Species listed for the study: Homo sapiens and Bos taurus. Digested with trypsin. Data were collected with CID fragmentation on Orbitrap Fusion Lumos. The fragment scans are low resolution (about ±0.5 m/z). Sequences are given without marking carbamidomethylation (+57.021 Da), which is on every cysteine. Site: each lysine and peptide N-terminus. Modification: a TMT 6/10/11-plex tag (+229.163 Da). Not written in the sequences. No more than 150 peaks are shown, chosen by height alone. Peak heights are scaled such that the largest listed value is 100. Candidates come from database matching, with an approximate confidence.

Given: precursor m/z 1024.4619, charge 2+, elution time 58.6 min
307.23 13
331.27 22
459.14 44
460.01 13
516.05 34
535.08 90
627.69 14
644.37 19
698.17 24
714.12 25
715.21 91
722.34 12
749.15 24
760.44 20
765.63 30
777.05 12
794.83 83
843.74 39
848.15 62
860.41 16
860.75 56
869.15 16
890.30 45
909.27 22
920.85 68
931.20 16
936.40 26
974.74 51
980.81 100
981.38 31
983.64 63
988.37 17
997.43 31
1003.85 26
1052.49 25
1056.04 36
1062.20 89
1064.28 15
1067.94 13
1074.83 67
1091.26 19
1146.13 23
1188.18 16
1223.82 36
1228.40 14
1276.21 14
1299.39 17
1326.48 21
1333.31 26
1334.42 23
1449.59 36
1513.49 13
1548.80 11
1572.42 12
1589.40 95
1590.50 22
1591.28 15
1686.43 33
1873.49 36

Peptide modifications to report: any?
None to report.

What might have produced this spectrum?
GGDGQAGPDEGEVDSCLR (confidence 0.99)

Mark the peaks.
459.14: b3+
460.01: b3+ iso1
516.05: b4+
535.08: y4+
644.37: b5+
698.17: b6-NH3+
715.21: b6+
749.15: y6+
869.15: b8+
1064.28: y9+
1276.21: y11+
1299.39: b12+
1333.31: y12+
1334.42: y12+ iso1
1513.49: b14+
1572.42: y15-NH3+ or a15+
1589.40: y15+
1590.50: y15+ iso1
1873.49: b17+

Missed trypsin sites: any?
There are none.

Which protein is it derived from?
Actin-related protein 2/3 complex subunit 5 (ARPC5, O15511, Homo sapiens), residues 30 to 47; the same sequence is also encoded elsewhere (other genes: 1).

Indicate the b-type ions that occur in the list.
b3, b4, b5, b6, b8, b12, b14 and b17.

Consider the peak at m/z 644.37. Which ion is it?
The signal at m/z 644.37 is annotated b5+: the first 5 residues (GGDGQ), charge 1+.